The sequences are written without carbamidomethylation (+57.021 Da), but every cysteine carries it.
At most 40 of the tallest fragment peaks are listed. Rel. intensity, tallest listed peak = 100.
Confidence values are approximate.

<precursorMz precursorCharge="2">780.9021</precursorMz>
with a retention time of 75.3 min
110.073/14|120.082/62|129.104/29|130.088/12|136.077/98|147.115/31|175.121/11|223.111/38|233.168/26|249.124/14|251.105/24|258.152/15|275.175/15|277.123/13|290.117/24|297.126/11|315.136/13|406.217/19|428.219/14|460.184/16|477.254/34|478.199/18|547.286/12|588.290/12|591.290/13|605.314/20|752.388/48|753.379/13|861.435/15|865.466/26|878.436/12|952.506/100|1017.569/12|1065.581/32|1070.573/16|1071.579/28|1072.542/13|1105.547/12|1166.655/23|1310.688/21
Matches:
1. YSGSTISLFQAMQK (confidence 99%)
Elemental formula: C69H109N17O22S
Error: +15.5 ppm
Matched intensity: 73%
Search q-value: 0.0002
Protein: Plectin (PLEC, Q15149)
Location: 3577-3590
Peptide ends: one end was not made by the enzyme
Stretches of unproven order: Y1-S2, G3-S4
Annotated peaks: 120.082 = Imm-F | 129.104 = y1-H2O | 130.088 = y1-NH3 | 136.077 = Imm-Y | 147.115 = y1 | 223.111 = a2 | 251.105 = b2 | 258.152 = y2-NH3 | 275.175 = y2 | 290.117 = b3-H2O | 406.217 = y3 | 477.254 = y4 | 478.199 = b5-H2O | 588.290 = y5-NH3 | 591.290 = b6-H2O | 605.314 = y5 | 752.388 = y6 | 865.466 = y7 | 952.506 = y8 | 1065.581 = y9 | 1166.655 = y10 | 1310.688 = y12

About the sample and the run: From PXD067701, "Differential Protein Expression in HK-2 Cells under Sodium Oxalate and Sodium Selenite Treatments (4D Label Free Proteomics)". The biological material was derived from Homo sapiens. The sample: strain: HK-2; material: cells; treatment: sodium oxalate. Digestion was done with trypsin. Setup: Q Exactive, HCD.